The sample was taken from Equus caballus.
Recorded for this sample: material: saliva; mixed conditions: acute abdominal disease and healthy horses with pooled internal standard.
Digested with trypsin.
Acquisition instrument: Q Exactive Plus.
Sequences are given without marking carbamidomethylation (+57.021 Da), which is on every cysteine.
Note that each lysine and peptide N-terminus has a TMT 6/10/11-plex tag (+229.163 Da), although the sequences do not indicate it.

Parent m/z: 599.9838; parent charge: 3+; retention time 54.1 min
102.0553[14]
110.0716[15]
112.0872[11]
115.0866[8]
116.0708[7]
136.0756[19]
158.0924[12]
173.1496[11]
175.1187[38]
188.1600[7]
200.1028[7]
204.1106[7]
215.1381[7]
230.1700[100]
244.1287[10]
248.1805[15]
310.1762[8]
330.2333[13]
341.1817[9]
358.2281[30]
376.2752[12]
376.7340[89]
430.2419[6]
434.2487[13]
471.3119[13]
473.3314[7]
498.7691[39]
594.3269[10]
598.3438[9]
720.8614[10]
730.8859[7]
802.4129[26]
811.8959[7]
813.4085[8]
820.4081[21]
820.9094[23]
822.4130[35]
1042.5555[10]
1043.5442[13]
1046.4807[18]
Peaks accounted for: y(1) 175.1187; y(4)++ 376.7340; y(5)++ 434.2487; y(6)++ 498.7691; y(10)++ 720.8614; b(1) 358.2281; b(2) 471.3119; b(5) 802.4129; b(7) 1046.4807; b(9)++ 730.8859; y(1)-NH3 158.0924; a(1) 330.2333; imm(E) 102.0553; imm(R-NH3) 112.0872; imm(Y) 136.0756; intact tag 230.1700
Plausible peptides:
* QLESDEDGKYR, 0.99
Calculated monoisotopic mass: 1796.9310 Da; Mass error: -0.8 ppm; Bond coverage: 7 of 10; Cleavage: one end was not made by the enzyme; Residues whose order the peaks leave open: E3-D5, G8-K9